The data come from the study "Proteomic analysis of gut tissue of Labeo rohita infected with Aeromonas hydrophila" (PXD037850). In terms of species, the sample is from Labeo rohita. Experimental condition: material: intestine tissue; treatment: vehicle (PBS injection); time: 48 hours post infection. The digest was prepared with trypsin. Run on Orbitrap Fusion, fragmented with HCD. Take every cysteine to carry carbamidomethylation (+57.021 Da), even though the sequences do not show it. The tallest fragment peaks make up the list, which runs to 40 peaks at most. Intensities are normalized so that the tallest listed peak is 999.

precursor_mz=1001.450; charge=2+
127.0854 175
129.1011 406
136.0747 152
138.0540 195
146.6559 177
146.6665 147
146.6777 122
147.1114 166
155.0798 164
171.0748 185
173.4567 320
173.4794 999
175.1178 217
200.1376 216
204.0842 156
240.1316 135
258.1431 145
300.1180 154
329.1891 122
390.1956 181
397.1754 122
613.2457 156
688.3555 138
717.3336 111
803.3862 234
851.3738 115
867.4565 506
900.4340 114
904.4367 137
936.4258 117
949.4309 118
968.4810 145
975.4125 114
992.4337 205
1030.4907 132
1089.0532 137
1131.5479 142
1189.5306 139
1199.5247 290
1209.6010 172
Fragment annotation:
147.11,y1
390.20,y3
688.36,y6
803.39,y7
1030.49,y9
1131.55,y10
613.25,b5
129.10,y1-H2O
258.14,y2-H2O
992.43,p-H2O²⁺
Peptide candidates:
* [Gln->pyro-Glu]-QEEKDEETNIDNALNEK - strong
Modifications: cyclisation to pyroglutamate on the N-terminus
Bond coverage: 7 of 16
Source protein: Monocarboxylate transporter 1 (H4Q32_007266, A0ABQ8MFH5)
Location: 437-453
Species: Labeo rohita